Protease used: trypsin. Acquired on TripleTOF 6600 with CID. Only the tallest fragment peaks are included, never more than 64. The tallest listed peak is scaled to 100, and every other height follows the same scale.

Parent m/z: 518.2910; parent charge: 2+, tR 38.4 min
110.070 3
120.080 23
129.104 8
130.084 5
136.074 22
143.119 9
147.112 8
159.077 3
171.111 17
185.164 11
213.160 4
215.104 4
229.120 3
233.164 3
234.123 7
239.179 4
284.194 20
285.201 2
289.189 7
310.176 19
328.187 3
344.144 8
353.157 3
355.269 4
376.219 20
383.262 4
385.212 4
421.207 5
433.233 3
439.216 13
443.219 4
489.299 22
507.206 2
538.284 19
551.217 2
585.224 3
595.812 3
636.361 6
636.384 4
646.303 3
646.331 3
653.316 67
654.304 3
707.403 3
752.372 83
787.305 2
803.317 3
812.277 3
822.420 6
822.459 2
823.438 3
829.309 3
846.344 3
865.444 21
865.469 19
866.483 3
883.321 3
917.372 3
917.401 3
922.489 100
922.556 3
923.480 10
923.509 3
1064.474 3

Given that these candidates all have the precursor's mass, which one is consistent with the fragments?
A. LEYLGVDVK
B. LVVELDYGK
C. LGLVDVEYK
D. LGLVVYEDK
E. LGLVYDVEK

Choose C, LGLVDVEYK. Matched b and y ions stand at 2 for A, 3 for B, 12 for C, 9 for D and 9 for E.

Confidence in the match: confident
Annotated peaks: [(130.084, "y1-NH3"), (136.074, "imm Y"), (143.119, "a2"), (147.112, "y1"), (171.111, "b2"), (185.164, "LV-CO internal"), (213.160, "LV internal"), (284.194, "b3"), (310.176, "y2"), (328.187, "LVD internal"), (344.144, "DVE internal"), (355.269, "a4"), (383.262, "b4"), (421.207, "y3-H2O"), (433.233, "y7^2"), (439.216, "y3"), (507.206, "DVEY internal"), (538.284, "y4"), (653.316, "y5"), (752.372, "y6"), (865.469, "y7"), (922.489, "y8")]